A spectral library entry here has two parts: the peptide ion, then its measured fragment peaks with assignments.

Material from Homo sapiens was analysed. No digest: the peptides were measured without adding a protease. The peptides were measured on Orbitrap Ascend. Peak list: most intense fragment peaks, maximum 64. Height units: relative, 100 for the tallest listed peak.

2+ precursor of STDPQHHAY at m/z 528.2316
mz=110.072 int=5 imm H
mz=113.510 int=2
mz=115.087 int=2
mz=115.289 int=2
mz=116.071 int=5
mz=122.800 int=2
mz=129.102 int=2
mz=134.039 int=1
mz=136.076 int=4 imm Y
mz=143.082 int=8
mz=148.443 int=2
mz=160.185 int=2
mz=161.092 int=5 a2
mz=171.077 int=13 b2-H2O
mz=182.081 int=3 y1
mz=186.077 int=2
mz=189.087 int=5 b2
mz=217.082 int=2 int. TD
mz=222.409 int=2
mz=226.119 int=3 int. PQ
mz=240.098 int=3
mz=253.117 int=2 y2
mz=275.125 int=3 int. HH
mz=286.104 int=17 b3-H2O
mz=286.140 int=4
mz=304.115 int=3 b3
mz=343.655 int=3
mz=359.160 int=3
mz=362.649 int=2
mz=390.178 int=5 y3
mz=420.483 int=2
mz=423.697 int=6
mz=434.693 int=1
mz=437.695 int=8 b8^2+
mz=447.201 int=2
mz=471.281 int=5
mz=485.215 int=2
mz=488.476 int=2
mz=489.708 int=3
mz=500.237 int=6 int. PQHH
mz=510.750 int=3
mz=511.236 int=2
mz=519.221 int=5 p-H2O^2+
mz=519.759 int=2
mz=571.274 int=5 int. PQHHA
mz=615.265 int=3
mz=712.054 int=3
mz=752.346 int=100 y6
mz=803.343 int=12 b7
mz=842.447 int=4
mz=867.376 int=38 y7
mz=913.779 int=3
mz=968.422 int=10 y8
mz=1037.508 int=6
mz=1055.452 int=58 p
mz=1056.620 int=9
Confidence: 99%

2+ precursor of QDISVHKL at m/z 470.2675
mz=110.071 int=13 imm H
mz=120.081 int=58
mz=129.102 int=18
mz=132.102 int=6 y1
mz=136.076 int=7
mz=173.092 int=12
mz=181.061 int=8
mz=191.103 int=66
mz=191.118 int=30
mz=198.087 int=8
mz=216.098 int=13 a2
mz=219.113 int=16
mz=219.133 int=7
mz=226.083 int=11 b2-H2O
mz=227.066 int=8 b2-NH3
mz=244.093 int=8 b2
mz=260.197 int=23 y2
mz=266.162 int=16
mz=304.132 int=6
mz=310.146 int=9
mz=329.160 int=10
mz=344.159 int=7
mz=352.152 int=23
mz=361.154 int=14
mz=368.228 int=11
mz=397.256 int=24 y3
mz=409.171 int=6
mz=427.181 int=6 b4-NH3
mz=447.169 int=5
mz=451.229 int=7
mz=452.261 int=13 int. SVHK
mz=496.324 int=6 y4
mz=507.261 int=7
mz=525.268 int=8 b5-H2O
mz=562.263 int=5
mz=565.344 int=10 y5-H2O
mz=583.356 int=37 y5
mz=601.276 int=12
mz=602.257 int=7
mz=619.285 int=19
mz=623.301 int=6
mz=633.264 int=6
mz=639.292 int=7
mz=647.326 int=14
mz=654.382 int=9
mz=657.298 int=6
mz=662.326 int=7 b6-H2O
mz=674.324 int=7
mz=696.441 int=16 y6
mz=703.425 int=6
mz=704.304 int=21
mz=720.452 int=9
mz=732.313 int=8
mz=750.322 int=8
mz=775.340 int=9
mz=790.420 int=46 b7-H2O
mz=808.430 int=10 b7
mz=811.464 int=9 y7
mz=831.376 int=7
mz=839.425 int=11
mz=921.500 int=100
mz=938.574 int=19
mz=939.447 int=47
mz=939.531 int=21 p
Confidence: 99%